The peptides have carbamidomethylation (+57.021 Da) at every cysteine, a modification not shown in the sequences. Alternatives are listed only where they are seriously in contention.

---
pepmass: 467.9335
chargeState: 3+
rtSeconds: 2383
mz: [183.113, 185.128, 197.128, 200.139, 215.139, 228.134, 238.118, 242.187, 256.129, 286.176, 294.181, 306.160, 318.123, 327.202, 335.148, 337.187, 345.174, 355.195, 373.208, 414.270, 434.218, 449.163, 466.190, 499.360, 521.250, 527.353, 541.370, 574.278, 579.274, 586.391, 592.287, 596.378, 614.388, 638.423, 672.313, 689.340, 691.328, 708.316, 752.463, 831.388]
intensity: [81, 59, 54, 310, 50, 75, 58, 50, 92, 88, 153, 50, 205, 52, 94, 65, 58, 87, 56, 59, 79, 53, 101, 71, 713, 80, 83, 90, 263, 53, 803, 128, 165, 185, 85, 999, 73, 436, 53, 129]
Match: KLTALSVPASVCR (99%)
Chemical formula: C60H108N18O18S; Error: -1.6 ppm; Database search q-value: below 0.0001; Protein: Uncharacterized protein (LMXM_22_1280, E9AVW0); Location: 344-356; Protein's organism: Leishmania mexicana; Precursor neutral mass: 1400.779 Da; Order taken from the database: K1-L2, T3-A4, C12-R13
Ion assignments:
internal AL	185.13
internal VP	197.13
internal LT	215.14
internal PAS-H2O	238.12
b2	242.19
internal PAS	256.13
internal LTA	286.18
y2-NH3	318.12
y2	335.15
y6++	345.17
internal SVPA	355.20
internal TALS	373.21
b4	414.27
y3	434.22
a5	499.36
y4	521.25
b5	527.35
y5-H2O	574.28
a6	586.39
y5	592.29
b6-H2O	596.38
b6	614.39
y6-NH3	672.31
y6	689.34

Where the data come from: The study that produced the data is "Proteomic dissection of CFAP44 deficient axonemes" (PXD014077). This sample is of Leishmania mexicana MHOM/GT/2001/U1103 origin. Digest: trypsin. MS instrument: Q Exactive | fragmentation: HCD.